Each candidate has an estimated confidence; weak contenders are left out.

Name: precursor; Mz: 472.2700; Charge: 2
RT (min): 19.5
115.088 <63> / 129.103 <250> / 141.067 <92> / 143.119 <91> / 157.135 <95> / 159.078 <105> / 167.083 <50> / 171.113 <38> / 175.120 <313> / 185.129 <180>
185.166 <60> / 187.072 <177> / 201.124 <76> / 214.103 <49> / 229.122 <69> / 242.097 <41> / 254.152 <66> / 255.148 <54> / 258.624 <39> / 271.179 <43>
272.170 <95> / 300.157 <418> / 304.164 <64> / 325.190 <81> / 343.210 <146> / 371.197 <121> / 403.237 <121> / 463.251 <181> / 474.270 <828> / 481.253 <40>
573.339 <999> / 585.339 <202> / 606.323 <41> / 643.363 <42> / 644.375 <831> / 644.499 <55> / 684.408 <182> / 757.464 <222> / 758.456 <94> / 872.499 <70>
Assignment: ADLAVAVER, probability 99%
PTMs: none; Monoisotopic mass: 942.5134 Da; Precursor mass error: +12.7 ppm; Intensity explained: 70%; Stretches of unproven order: none
Assignments: 573.339 y5, 644.375 y6, 474.270 y4, 300.157 b3, 175.120 y1, 757.464 y7, 185.129 internal LA, 187.072 b2, 371.197 b4, 403.237 y3, 159.078 a2, 157.135 internal LA-CO, 143.119 internal AV-CO, 872.499 y8, 229.122 y4-NH3 2+, 304.164 y2, 171.113 internal AV

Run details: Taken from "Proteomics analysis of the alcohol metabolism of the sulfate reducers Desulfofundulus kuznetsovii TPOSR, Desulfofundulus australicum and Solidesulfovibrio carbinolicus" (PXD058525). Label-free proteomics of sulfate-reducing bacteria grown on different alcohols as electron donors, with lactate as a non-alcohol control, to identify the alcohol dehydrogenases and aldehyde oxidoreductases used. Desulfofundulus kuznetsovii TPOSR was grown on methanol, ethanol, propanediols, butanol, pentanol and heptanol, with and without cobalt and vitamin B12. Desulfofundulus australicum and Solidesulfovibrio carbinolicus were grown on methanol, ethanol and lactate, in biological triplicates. Conditions of this sample: material: cells; genotype: wild type; treatment: electron donor: methanol; dose: 20 mM; medium: sulfate basal medium with cobalt and vitamin B12; time: mid-exponential phase. Proteolysis was carried out with trypsin. Setup: Orbitrap Exploris 480, HCD.